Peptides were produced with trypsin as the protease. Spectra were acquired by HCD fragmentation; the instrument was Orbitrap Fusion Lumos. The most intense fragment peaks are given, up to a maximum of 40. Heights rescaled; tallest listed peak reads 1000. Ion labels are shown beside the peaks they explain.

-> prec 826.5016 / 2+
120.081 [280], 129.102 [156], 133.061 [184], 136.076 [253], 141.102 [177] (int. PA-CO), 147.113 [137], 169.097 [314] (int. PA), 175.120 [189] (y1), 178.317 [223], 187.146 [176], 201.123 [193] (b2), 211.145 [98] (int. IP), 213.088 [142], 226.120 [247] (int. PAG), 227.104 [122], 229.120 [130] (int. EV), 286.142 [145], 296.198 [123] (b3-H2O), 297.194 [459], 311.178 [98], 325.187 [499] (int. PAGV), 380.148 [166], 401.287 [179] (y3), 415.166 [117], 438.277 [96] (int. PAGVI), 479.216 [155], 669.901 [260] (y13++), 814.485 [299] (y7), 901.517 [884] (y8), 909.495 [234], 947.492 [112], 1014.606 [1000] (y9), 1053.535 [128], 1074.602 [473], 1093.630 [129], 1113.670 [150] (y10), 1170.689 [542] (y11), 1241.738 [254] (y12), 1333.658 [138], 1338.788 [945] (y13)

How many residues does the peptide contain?
It has 16 residues.

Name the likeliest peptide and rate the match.
1. ISIPAGVISGQEVLLR: 0.99

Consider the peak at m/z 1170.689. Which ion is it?
The ion y11 gives the peak at m/z 1170.689; it corresponds to the last 11 residues (GVISGQEVLLR), charge 1+.

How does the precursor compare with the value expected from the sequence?
The computed m/z is 826.4907; the error is therefore +13.2 ppm.

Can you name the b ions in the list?
b2.

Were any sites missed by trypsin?
The peptide contains none.